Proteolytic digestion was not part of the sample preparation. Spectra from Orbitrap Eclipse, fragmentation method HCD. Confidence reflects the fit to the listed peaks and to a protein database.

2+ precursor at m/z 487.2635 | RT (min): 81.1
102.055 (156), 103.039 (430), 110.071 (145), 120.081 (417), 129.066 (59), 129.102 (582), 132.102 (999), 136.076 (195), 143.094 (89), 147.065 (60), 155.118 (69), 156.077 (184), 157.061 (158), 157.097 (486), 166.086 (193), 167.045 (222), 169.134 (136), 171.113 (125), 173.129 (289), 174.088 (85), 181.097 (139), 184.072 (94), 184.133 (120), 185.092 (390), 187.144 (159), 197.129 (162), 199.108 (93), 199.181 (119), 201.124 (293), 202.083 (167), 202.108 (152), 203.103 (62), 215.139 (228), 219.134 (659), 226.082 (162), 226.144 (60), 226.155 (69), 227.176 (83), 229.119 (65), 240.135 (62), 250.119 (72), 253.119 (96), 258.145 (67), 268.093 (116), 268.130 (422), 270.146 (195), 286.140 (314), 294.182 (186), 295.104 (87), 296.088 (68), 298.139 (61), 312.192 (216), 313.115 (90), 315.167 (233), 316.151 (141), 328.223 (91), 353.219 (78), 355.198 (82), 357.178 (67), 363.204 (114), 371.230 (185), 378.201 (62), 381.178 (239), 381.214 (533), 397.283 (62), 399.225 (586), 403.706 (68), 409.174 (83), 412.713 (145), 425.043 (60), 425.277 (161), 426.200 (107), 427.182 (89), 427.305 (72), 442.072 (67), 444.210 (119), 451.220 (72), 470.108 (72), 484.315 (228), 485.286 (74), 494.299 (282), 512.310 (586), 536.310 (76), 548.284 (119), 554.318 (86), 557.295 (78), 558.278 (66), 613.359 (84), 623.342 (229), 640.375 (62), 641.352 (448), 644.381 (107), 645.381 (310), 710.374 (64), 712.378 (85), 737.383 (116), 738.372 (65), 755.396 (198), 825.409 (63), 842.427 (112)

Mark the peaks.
[(132.102, "y(1) +L"), (219.134, "y(2) +S"), (185.092, "b(2) +SP"), (286.140, "b(3) +T"), (399.225, "b(4) +L"), (512.310, "b(5) +L"), (641.352, "b(6) +E"), (755.396, "b(7) +N"), (842.427, "b(8) +S"), (201.124, "y(2)-H2O"), (315.167, "y(3)-H2O"), (316.151, "y(3)-NH3"), (444.210, "y(4)-H2O"), (557.295, "y(5)-H2O"), (558.278, "y(5)-NH3"), (268.130, "b(3)-H2O"), (381.214, "b(4)-H2O"), (494.299, "b(5)-H2O"), (623.342, "b(6)-H2O"), (737.383, "b(7)-H2O"), (738.372, "b(7)-NH3"), (157.097, "a(2)"), (258.145, "a(3)"), (371.230, "a(4)"), (484.315, "a(5)"), (613.359, "a(6)"), (171.113, "internal-PT-CO"), (174.088, "internal-NS-CO"), (181.097, "internal-PT-H2O"), (184.072, "internal-NS-H2O"), (187.144, "internal-TL-CO"), (197.129, "internal-TL-H2O"), (199.108, "internal-PT"), (199.181, "internal-LL-CO"), (202.083, "internal-NS"), (215.139, "internal-TL"), (227.176, "internal-LL"), (294.182, "internal-PTL-H2O"), (312.192, "internal-PTL"), (328.223, "internal-TLL"), (357.178, "internal-LEN"), (425.277, "internal-PTLL"), (554.318, "internal-PTLLE"), (102.055, "E immonium")]

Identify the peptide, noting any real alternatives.
* SPTLLENSL (99%)

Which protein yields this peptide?
Echinoderm microtubule-associated protein-like 4 (EML4, Q9HC35), residues 919 to 927.

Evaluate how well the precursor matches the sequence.
The mass error is -0.3 ppm, as the calculated m/z is 487.2637.